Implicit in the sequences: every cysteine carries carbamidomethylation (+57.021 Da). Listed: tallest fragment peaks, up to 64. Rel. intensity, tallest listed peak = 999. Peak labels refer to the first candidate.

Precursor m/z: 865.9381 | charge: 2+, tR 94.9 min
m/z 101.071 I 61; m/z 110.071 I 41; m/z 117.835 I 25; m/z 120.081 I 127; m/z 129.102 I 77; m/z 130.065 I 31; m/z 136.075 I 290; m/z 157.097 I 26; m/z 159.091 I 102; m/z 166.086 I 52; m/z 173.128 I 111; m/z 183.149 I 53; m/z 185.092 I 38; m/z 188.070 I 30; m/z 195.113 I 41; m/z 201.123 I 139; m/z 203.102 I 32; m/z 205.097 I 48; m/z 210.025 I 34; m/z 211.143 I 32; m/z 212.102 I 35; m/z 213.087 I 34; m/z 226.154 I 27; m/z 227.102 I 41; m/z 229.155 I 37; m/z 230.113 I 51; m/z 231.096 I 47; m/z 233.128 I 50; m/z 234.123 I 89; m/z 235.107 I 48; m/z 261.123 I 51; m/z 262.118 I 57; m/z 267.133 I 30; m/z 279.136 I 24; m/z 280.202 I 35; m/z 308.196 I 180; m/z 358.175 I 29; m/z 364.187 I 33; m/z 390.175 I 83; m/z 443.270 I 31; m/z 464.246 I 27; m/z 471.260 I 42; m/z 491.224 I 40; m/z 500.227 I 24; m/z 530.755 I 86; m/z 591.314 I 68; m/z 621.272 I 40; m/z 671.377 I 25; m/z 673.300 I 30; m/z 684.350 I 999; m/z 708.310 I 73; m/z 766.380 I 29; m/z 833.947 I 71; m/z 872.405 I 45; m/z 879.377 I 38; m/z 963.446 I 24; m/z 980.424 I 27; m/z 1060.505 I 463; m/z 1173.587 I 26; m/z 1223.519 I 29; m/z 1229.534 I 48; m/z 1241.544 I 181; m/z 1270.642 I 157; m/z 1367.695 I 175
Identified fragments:
136.08  Y immonium
159.09  W immonium
173.13  a2
183.15  int. PI-CO
195.11  int. PP
201.12  b2
205.10  y1
211.14  int. PI
233.13  int. YP-CO
261.12  int. YP
308.20  int. PPI
358.18  int. YPP
364.19  b3
471.26  int. IYPP
530.76  y9^2
591.31  int. PPIPGE
671.38  b6
684.35  y12^2
963.45  y8
1060.51  y9
1173.59  y10
1270.64  y11
1367.70  y12
Top hit: SIYPPIPGEESSLRW [confident]
Chemical formula: C80H119N19O24 | Theoretical neutral mass: 1729.8675 Da | Backbone bonds with an ion: 7 of 14 | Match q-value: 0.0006 | Protein: Small ribosomal subunit protein uS11m (MRPS11, P82912) | Position in protein: 61-75 | Species: Homo sapiens | Observed mass: 1729.862 Da | Order not shown by the fragments: S1-I2, G8-R14

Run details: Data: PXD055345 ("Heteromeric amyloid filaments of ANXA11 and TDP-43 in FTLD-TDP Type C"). Origin (species): Homo sapiens. Conditions of this sample: material: prefrontal cortex, sarkosyl-insoluble filament extract; clinical group: FTLD-TDP type C; extract: sarkosyl-insoluble, chymotrypsin digest; fraction: 1. Protein cleavage by chymotrypsin. Instrument used: Q Exactive Plus. Fragmentation used: HCD.